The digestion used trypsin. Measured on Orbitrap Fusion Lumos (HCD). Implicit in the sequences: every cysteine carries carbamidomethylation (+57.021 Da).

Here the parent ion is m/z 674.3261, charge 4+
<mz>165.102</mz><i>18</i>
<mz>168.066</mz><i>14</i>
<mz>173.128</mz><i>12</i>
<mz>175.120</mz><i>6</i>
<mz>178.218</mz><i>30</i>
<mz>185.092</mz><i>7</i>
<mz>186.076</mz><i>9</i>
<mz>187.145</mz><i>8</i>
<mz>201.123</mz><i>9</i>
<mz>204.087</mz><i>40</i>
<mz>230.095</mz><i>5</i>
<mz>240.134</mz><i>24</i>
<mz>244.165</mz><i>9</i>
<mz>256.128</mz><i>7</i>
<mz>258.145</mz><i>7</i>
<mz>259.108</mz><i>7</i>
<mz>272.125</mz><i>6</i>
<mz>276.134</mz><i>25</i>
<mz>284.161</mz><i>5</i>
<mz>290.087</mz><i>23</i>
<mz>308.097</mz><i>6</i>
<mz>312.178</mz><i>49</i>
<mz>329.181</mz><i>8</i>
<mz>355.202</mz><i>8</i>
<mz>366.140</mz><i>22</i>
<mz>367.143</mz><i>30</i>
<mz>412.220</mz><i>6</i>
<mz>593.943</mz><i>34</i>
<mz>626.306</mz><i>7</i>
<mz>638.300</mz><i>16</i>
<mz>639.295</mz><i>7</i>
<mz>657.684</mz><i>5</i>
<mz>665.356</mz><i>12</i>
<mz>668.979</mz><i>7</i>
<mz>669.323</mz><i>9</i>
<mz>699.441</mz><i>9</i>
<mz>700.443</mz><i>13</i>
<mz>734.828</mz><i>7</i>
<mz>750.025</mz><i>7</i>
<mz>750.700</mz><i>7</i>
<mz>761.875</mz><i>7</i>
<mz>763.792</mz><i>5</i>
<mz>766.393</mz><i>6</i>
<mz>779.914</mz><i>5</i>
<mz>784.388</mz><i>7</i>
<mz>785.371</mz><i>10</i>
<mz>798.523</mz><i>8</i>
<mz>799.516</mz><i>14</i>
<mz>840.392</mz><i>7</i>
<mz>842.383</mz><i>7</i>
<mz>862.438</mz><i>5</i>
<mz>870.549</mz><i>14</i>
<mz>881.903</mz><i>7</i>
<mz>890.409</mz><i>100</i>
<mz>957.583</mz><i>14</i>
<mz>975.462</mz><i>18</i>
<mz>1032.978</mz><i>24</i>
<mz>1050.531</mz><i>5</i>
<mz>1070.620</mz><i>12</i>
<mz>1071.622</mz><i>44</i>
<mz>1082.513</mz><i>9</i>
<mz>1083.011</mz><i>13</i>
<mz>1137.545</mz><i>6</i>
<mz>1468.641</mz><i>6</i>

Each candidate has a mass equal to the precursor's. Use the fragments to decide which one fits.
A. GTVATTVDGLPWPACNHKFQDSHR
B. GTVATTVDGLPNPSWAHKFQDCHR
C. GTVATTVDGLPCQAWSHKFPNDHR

C, i.e. GTVATTVDGLPCQAWSHKFPNDHR. Counting the matched b and y ions gives 9 for A, 9 for B and 14 for C.

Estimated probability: 99%
Peaks accounted for: 890.409 y14^2+, 312.178 y2, 593.943 y14^3+, 1032.978 y17^2+, 240.134 b3-18, 975.462 y16^2+, 638.300 y5, 1083.011 y18^2+ 13C, 785.371 y6, 1082.513 y18^2+, 329.181 b4, 761.875 y12^2+, 258.145 b3, 881.903 y14-17^2+, 784.388 b9-18, 175.120 y1, 272.125 internal-VDG, 412.220 b5-18, 1137.545 y9, 1050.531 y8